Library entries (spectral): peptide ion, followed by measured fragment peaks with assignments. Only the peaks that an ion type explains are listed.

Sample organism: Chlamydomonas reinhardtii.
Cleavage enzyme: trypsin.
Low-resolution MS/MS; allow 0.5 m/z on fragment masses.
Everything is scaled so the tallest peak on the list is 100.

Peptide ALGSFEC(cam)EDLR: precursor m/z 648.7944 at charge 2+
(288.3,31) "y2"
(403.2,14) "y3"
(458.3,11) "b5-H2O"
(484.8,13) "y7^2+"
(528.3,12) "y8^2+"
(532.3,16) "y4"
(556.7,50) "y9^2+"
(587.3,23) "b6-H2O"
(605.3,11) "b6"
(639.9,100) "p-H2O^2+"
(692.3,30) "y5"
(765.4,10) "b7"
(821.4,42) "y6"
(822.4,16) "y6 isotope"
(968.4,37) "y7"
(969.5,16) "y7 isotope"
(1009.5,27) "b9"
(1010.6,14) "b9 isotope"
(1055.4,14) "y8"
(1112.5,54) "y9"
(1113.6,19) "y9 isotope"
Est. probability: 0.99